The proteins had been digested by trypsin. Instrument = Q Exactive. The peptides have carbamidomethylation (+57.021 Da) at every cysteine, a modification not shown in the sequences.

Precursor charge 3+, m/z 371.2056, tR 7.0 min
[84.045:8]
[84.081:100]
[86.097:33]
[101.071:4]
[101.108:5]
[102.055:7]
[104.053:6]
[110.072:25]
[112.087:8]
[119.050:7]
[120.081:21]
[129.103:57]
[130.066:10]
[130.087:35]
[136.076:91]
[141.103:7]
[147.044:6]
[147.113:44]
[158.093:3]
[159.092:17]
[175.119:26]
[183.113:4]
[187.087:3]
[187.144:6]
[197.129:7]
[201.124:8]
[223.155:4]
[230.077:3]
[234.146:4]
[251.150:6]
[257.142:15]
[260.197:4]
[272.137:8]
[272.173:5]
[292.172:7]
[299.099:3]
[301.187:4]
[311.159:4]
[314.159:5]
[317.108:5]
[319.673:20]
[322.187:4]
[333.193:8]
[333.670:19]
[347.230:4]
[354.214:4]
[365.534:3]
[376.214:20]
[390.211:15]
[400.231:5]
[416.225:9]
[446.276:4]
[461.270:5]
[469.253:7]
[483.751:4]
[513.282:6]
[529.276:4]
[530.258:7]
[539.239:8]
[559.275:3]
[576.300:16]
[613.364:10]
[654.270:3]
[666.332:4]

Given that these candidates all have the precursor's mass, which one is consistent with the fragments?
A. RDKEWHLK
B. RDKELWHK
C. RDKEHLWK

It's C: RDKEHLWK.

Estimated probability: 0.99
Peak annotations: 84.045 -> immonium E-H2O; 84.081 -> immonium K-NH3; 86.097 -> immonium L/I; 101.108 -> immonium K; 102.055 -> immonium E; 110.072 -> immonium H; 112.087 -> immonium R-NH3; 129.103 -> y1-H2O+; 130.087 -> y1-NH3+; 147.113 -> y1+; 159.092 -> immonium W; 272.137 -> b2+; 292.172 -> y4++; 333.193 -> y2+; 333.670 -> b5++; 365.534 -> precursor-NH3+++; 390.211 -> b6++; 400.231 -> b3+; 446.276 -> y3+; 469.253 -> y7-H2O++; 529.276 -> b4+; 666.332 -> b5+